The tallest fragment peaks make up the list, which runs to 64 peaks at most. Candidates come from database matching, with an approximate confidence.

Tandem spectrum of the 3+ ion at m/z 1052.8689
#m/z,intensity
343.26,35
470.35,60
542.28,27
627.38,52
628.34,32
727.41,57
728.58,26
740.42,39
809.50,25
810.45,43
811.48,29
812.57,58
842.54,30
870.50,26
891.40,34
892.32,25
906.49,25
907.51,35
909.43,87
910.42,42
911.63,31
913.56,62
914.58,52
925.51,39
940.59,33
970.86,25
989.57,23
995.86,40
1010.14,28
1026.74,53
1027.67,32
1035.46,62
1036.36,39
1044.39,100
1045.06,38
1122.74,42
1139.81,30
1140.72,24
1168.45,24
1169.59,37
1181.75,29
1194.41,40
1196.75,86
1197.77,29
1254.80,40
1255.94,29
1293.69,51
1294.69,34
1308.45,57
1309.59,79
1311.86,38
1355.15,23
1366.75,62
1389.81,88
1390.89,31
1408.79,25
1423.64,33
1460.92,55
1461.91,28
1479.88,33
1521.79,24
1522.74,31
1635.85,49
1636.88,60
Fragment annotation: y3 at 343.26, y7 at 727.41, y8 at 842.54, y9 at 913.56, y10 at 1026.74, y11 at 1139.81, y12 at 1254.80, y25^2 at 1308.45, b5 at 542.28, b11 at 1168.45, b21^2 at 1122.74, b25^2 at 1293.69, y7 13C at 728.58, y10 13C at 1027.67, y11 13C at 1140.72, y12 13C at 1255.94
Best match: VAELEPGHGYN[Deamidated]GKTGEYVDLIADGVIDPVK
Confidence: 0.60
Other contenders: none of these - 0.40
Precursor neutral mass: 3155.585 Da

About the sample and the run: In terms of species, the sample is from Cutibacterium granulosum DSM 20700. Digest: trypsin. Instrument: Orbitrap Fusion Lumos; fragmentation: CID. Fragment tolerance: 0.5 m/z.